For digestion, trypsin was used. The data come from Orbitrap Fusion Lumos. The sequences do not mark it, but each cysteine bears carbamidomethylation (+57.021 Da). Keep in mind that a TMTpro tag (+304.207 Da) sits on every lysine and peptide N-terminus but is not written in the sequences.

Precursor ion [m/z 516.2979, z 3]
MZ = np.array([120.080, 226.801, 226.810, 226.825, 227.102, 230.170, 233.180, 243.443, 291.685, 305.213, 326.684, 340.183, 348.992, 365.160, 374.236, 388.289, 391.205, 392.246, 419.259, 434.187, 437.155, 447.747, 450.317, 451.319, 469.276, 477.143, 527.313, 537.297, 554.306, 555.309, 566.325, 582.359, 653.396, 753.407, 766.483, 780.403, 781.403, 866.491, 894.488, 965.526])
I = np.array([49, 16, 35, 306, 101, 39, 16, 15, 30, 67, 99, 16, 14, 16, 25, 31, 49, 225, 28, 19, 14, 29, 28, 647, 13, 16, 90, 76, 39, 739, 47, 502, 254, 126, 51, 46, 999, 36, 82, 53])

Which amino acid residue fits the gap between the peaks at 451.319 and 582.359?
The residue matching the gap of 131.040 is methionine (M), residue mass 131.040.

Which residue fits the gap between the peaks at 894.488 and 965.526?
A residue mass of 71.037, that of alanine (A), matches the observed gap of 71.038.

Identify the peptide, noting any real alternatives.
SYPELAMK (99%)

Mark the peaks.
781.403 -> b4, 555.309 -> b2, 451.319 -> y1, 582.359 -> y2, 653.396 -> y3, 392.246 -> b1, 753.407 -> a4, 227.102 -> PE internal, 527.313 -> a2, 894.488 -> b5, 537.297 -> b2-H2O, 305.213 -> whole tag, 965.526 -> b6, 766.483 -> y4, 866.491 -> a5, 291.685 -> y2 2+, 340.183 -> PEL internal

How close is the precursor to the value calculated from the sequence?
We calculate m/z 516.2980, so the error is -0.2 ppm.

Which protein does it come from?
Transcriptional regulatory protein (Bd2590, Q6MK24), residues 130 to 137.